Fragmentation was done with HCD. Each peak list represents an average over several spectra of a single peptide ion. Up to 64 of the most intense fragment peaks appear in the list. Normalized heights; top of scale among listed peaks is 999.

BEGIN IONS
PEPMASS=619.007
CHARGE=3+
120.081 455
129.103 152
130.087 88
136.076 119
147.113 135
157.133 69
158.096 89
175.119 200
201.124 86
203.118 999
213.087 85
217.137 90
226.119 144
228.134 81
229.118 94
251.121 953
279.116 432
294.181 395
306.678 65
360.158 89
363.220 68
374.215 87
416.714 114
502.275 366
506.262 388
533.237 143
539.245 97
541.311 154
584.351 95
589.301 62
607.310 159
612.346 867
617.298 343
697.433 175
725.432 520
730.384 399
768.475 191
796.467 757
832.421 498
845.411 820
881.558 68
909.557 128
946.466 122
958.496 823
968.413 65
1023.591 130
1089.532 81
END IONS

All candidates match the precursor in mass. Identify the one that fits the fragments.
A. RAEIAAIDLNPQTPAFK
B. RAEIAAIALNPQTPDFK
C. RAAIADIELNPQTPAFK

B, that is, RAEIAAIALNPQTPDFK. Matching the b and y ions to the spectrum gives 7 for A, 15 for B and 2 for C.

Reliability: high
Assigned peaks: 120.081 imm. F; 129.103 y1-H2O; 130.087 y1-NH3; 147.113 y1; 213.087 int PD; 226.119 int PQ; 228.134 int LN; 294.181 y2; 306.678 b6++; 360.158 int PDF; 363.220 b7++; 416.714 y7++; 506.262 y4; 539.245 int PQTPD; 541.311 b5; 584.351 a6; 589.301 y5-H2O; 607.310 y5; 612.346 b6; 697.433 a7; 725.432 b7; 768.475 a8; 796.467 b8; 832.421 y7; 881.558 a9; 909.557 b9; 946.466 y8; 1023.591 b10